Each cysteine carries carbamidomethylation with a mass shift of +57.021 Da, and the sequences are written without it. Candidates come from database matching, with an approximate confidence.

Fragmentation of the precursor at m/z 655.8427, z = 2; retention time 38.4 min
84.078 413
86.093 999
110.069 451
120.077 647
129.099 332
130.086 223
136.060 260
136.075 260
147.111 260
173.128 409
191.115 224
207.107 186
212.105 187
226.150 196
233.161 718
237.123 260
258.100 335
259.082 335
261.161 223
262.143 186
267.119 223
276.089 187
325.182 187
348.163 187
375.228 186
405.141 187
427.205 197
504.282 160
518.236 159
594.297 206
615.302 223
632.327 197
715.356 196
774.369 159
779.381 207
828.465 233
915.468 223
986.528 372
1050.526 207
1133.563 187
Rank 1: IFASIM[Oxidation]QEIDK - secure
Theoretical neutral mass: 1309.6588 Da; Share of listed intensity explained: 42%; Protein: Neuraminyllactose-binding hemagglutinin (EGM89_01625, A0AB74KN75); Species: Helicobacter pylori; Neutral mass: 1309.671 Da
Fragment assignments: 147.111 (y1), 262.143 (y2), 375.228 (y3), 504.282 (y4), 632.327 (y5), 779.381 (y6), 1050.526 (y9), 261.161 (b2), 130.086 (y1-NH3), 615.302 (y5-NH3), 828.465 (y7-CH4SO), 986.528 (y9-CH4SO), 233.161 (a2), 348.163 (int(SIM[Oxidation])), 518.236 (int(IM[Oxidation]QE)), 86.093 (immonium L/I)

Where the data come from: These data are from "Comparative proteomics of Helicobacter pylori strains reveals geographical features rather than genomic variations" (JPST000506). The sample: organism: Helicobacter pylori. Cleaved with trypsin.